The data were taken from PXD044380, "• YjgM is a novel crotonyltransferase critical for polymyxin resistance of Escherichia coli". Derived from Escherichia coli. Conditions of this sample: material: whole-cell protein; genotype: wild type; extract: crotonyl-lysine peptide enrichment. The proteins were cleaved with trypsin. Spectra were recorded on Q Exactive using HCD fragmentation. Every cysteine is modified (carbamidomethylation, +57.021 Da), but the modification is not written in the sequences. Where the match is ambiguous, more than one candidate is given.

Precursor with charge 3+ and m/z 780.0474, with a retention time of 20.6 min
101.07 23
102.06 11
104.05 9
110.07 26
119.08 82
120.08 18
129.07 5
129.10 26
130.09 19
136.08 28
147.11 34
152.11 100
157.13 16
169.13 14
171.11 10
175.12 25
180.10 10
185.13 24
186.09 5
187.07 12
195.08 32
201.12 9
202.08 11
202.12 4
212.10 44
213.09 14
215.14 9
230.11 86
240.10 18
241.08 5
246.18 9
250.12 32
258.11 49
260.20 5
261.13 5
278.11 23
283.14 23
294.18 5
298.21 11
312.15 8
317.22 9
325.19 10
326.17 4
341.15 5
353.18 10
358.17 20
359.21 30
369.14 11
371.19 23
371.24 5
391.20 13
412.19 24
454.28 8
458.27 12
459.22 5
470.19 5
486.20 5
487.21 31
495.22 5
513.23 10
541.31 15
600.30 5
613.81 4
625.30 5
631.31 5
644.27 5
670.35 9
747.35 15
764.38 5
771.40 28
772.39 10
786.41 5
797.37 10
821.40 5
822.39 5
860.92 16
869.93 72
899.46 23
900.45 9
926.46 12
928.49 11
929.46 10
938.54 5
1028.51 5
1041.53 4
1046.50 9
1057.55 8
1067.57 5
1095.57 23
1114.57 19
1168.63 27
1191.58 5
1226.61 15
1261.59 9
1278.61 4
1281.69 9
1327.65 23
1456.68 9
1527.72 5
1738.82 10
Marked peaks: 147.11 y1; 246.18 y2; 317.22 y3; 454.28 y4; 541.31 y5; 670.35 y6; 771.40 y7; 899.46 y8; 1095.57 y9; 1226.61 y10; 613.81 y10++; 1327.65 y11; 1456.68 y12; 1527.72 y13; 764.38 y13++; 821.40 y14++; 1738.82 y15; 869.93 y15++; 926.46 y16++; 230.11 b2; 358.17 b3; 487.21 b4; 600.30 b5; 129.10 y1-H2O; 130.09 y1-NH3; 860.92 y15-H2O++; 1046.50 y18-NH3++; 212.10 b2-H2O; 213.09 b2-NH3; 341.15 b3-NH3; 470.19 b4-NH3; 202.12 a2; 459.22 a4; 283.14 int(PNA); 325.19 int(IPN); 353.18 int(QEI-H2O); 371.19 int(QEI); 513.23 int(PNAET); 644.27 int(PNAETM); 101.07 imm Q; 102.06 imm E; 104.05 imm M; 110.07 imm H
Proposed sequence: TQQEIPNAETMK(cr)QTESHAVK
Assignment confidence: 0.99
Elemental formula: C98H160N28O36S
Theoretical neutral mass: 2337.1271 Da
Precursor error: -2.9 ppm
Protein's organism: Escherichia coli
Order not shown by the fragments: T1-Q2